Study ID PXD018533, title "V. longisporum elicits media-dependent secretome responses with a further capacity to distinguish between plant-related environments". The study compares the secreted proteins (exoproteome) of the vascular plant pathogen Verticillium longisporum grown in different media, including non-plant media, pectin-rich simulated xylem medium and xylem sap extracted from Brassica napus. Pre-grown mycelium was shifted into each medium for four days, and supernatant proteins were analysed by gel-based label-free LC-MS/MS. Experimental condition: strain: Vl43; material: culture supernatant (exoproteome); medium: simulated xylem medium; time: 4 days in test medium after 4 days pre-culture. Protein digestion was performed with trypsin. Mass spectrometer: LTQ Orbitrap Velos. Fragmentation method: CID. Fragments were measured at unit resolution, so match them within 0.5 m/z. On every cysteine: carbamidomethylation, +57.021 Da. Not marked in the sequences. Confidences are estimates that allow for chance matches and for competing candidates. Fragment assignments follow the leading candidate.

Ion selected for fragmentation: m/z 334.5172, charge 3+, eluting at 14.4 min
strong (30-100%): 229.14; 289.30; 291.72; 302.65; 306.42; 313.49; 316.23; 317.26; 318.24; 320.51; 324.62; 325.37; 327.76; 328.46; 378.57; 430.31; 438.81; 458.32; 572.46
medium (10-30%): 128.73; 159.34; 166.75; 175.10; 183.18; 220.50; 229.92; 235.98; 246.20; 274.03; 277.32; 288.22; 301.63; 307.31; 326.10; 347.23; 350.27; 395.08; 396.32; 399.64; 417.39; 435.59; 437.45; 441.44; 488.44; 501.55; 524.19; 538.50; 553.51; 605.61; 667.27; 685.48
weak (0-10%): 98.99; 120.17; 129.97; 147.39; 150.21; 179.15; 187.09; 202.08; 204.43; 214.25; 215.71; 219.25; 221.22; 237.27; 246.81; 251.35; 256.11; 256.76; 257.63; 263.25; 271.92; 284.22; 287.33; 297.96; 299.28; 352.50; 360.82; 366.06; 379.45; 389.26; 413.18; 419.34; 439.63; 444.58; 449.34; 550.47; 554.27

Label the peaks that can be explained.
* 175.10 = y1 +R
* 246.20 = y2 +A
* 159.34 = y3++ +A
* 430.31 = y4 +L
* 437.45 = y9++
* 572.46 = b6
* 685.48 = b7 +L
* 299.28 = y3-H2O
* 183.18 = b2-NH3

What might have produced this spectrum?
KADGEALAAR 0.99

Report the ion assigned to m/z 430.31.
The ion y4 accounts for m/z 430.31: the last 4 residues (LAAR), charge 1+.

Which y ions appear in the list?
y1, y2, y3, y4 and y9.

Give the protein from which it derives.
Peptide hydrolase (BN1708_008992, A0A0G4KER7), residues 213 to 222.

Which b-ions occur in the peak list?
b6 and b7.